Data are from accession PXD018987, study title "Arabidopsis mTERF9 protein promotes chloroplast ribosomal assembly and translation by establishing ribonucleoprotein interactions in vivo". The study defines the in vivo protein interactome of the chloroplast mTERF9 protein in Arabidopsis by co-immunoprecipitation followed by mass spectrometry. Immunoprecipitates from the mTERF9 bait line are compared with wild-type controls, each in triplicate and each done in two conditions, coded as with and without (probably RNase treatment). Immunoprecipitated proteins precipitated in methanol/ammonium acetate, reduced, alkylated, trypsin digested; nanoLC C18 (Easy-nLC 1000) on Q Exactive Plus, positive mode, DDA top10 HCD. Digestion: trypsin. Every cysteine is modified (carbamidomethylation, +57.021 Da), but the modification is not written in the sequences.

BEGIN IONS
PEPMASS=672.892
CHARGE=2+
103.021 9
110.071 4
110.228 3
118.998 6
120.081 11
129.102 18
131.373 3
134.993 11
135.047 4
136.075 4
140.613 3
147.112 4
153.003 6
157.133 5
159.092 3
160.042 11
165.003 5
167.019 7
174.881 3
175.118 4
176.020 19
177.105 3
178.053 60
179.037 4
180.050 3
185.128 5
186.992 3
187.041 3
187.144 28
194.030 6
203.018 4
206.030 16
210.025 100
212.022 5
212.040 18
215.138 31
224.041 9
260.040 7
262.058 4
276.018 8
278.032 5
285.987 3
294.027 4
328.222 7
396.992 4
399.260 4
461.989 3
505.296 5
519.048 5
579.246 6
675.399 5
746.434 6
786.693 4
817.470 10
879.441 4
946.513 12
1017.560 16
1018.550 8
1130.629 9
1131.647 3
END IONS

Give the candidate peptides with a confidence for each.
TLIAEAAAVSTVAK
Chance of being right: 99%

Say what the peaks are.
129.102: y1-H2O | 147.112: y1 | 187.144: a2 | 215.138: b2 | 328.222: b3 | 399.260: b4 | 505.296: y5 | 675.399: y7 | 746.434: y8 | 817.470: y9 | 946.513: y10 | 1017.560: y11 | 1130.629: y12

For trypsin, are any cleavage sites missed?
It has none.

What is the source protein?
DExH-box ATP-dependent RNA helicase DExH15 chloroplastic (ISE2, B9DFG3), residues 183 to 196 (shared; other genes: 3).

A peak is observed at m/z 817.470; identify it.
It is y9 at m/z 817.470: the last 9 residues (AAAVSTVAK), charge 1+.